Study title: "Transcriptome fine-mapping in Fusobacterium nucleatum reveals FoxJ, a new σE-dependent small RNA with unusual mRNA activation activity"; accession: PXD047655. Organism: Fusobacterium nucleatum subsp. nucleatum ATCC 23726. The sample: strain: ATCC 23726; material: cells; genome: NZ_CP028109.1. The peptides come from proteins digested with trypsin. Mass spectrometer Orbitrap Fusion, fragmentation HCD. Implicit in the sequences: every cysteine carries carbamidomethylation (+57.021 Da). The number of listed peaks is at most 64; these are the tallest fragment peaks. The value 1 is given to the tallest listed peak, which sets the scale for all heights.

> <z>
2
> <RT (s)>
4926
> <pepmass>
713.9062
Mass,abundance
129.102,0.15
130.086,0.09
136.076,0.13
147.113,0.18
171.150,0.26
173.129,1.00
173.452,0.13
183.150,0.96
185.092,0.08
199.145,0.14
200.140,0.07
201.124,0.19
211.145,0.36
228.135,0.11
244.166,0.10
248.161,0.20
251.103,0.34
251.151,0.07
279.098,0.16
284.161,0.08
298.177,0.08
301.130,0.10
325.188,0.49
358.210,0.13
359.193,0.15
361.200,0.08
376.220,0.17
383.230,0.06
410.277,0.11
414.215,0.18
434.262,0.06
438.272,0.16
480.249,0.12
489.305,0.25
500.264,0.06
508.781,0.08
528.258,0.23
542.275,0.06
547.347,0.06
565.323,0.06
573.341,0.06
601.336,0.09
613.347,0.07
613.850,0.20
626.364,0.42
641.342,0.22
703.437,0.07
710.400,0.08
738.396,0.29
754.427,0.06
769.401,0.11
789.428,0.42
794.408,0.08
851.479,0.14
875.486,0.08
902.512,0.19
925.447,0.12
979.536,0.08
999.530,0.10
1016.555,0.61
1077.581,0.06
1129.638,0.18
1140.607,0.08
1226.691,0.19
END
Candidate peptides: {"SLPINLYHIQTK": 0.99}
Mods: none | Formula: C66H107N17O18 | Theoretical neutral mass: 1425.7980 Da | Backbone bonds with an ion: 10 of 11 | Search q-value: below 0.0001 | Protein: Proline--tRNA ligase (proS, Q8RIE2) | Location: 127-138 | Protein's organism: Fusobacterium nucleatum | Observed mass: 1425.798 Da | Stretches of unproven order: S1-L2
Ion assignments:
y1-H2O: 129.102
y1-NH3: 130.086
imm Y: 136.076
y1: 147.113
a2: 173.129
int(LP-CO): 183.150
int(IN-CO): 200.140
b2: 201.124
int(LP): 211.145
int(IN): 228.135
y2: 248.161
int(HI): 251.151
b3: 298.177
int(YH): 301.130
int(PIN): 325.188
y3-H2O: 358.210
y3-NH3: 359.193
y3: 376.220
int(LYH): 414.215
int(LPIN): 438.272
y4: 489.305
y8-NH3++: 500.264
y8++: 508.781
int(NLYH): 528.258
int(YHIQ): 542.275
y9++: 565.323
int(PINLY): 601.336
y10++: 613.850
y5: 626.364
int(PINLYH): 738.396
y6: 789.428
y7: 902.512
y8-NH3: 999.530
y8: 1016.555
y9: 1129.638
y10: 1226.691
Probably mixed in: DYATTGDGVLSSLK (2+), giving b2 279.098, y4 434.262, y5 547.347, y7 703.437, y9 875.486, y11 1077.581